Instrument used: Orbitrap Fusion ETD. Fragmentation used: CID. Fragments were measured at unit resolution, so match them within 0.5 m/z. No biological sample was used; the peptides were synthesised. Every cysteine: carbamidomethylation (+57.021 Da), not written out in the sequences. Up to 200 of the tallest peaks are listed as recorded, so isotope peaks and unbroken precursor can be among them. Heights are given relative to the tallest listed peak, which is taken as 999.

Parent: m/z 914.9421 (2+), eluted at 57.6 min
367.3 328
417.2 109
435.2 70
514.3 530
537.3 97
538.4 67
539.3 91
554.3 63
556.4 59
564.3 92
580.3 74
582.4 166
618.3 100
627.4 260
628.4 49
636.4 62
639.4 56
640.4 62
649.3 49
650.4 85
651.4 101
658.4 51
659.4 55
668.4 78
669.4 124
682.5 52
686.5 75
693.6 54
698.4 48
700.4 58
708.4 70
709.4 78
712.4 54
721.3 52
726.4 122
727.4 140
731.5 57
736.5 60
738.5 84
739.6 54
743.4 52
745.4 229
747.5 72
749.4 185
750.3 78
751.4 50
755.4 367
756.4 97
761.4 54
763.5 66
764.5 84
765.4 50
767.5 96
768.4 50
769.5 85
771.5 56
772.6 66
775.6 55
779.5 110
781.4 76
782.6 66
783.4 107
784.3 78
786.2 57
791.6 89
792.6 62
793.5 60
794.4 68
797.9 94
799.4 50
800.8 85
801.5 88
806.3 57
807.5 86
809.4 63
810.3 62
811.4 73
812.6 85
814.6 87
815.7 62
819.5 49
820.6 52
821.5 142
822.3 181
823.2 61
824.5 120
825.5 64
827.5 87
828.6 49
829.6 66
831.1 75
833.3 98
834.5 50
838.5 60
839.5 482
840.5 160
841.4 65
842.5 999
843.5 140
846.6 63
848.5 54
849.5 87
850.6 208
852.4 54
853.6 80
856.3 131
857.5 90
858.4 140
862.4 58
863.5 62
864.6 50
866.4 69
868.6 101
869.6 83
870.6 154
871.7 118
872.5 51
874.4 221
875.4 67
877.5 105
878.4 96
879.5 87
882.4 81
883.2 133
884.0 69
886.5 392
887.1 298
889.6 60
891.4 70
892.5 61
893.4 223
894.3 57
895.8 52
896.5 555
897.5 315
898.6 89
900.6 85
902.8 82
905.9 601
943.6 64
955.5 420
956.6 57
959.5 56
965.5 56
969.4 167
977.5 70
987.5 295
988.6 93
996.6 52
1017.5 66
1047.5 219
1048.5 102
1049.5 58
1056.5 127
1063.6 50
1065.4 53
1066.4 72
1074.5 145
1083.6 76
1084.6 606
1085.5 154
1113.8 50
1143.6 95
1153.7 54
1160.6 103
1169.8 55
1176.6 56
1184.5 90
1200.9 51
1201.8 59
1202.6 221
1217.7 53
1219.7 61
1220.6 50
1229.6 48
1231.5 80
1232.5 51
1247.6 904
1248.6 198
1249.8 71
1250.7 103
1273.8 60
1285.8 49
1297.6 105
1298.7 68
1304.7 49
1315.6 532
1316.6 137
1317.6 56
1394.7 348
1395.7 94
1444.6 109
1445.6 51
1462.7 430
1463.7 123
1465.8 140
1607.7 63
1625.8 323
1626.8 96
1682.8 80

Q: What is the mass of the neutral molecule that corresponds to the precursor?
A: From (m/z − 1.00728) × 2 we get 1827.870 Da.

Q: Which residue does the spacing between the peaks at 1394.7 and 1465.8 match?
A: The separation is 71.1, consistent with alanine (A) at residue mass 71.0.

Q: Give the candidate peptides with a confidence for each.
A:
#1 FSEAFYEISQIFYGK 99%

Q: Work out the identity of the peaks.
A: 367.3 y3, 417.2 b4-H2O, 435.2 b4, 514.3 y4, 554.3 a5, 564.3 b5-H2O, 582.4 b5, 627.4 y5, 628.4 y5 iso1, 727.4 b6-H2O, 745.4 b6, 755.4 y6, 756.4 y6 iso1, 797.9 y13++, 824.5 y7-H2O, 842.5 y7, 843.5 y7 iso1, 856.3 b7-H2O, 857.5 b7-H2O iso1, 874.4 b7, 875.4 b7 iso1, 905.9 p-H2O++, 955.5 y8, 956.6 y8 iso1, 969.4 b8-H2O, 987.5 b8, 988.6 b8 iso1, 1056.5 b9-H2O, 1074.5 b9, 1084.6 y9, 1085.5 y9 iso1, 1184.5 b10-H2O, 1202.6 b10, 1229.6 y10-H2O, 1247.6 y10, 1248.6 y10 iso1, 1297.6 b11-H2O, 1315.6 b11, 1316.6 b11 iso1, 1394.7 y11, 1395.7 y11 iso1, 1462.7 b12, 1463.7 b12 iso1, 1465.8 y12, 1607.7 b13-H2O, 1625.8 b13, 1626.8 b13 iso1, 1682.8 b14

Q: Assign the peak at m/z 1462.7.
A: m/z 1462.7 is b12: the first 12 residues (FSEAFYEISQIF), charge 1+.

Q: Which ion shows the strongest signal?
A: m/z 842.5 is labelled y7, which refers to the last 7 residues (SQIFYGK), charge 1+.

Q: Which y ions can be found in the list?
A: y3, y4, y5, y6, y7, y8, y9, y10, y11, y12 and y13.

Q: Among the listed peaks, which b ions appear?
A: b4, b5, b6, b7, b8, b9, b10, b11, b12, b13 and b14.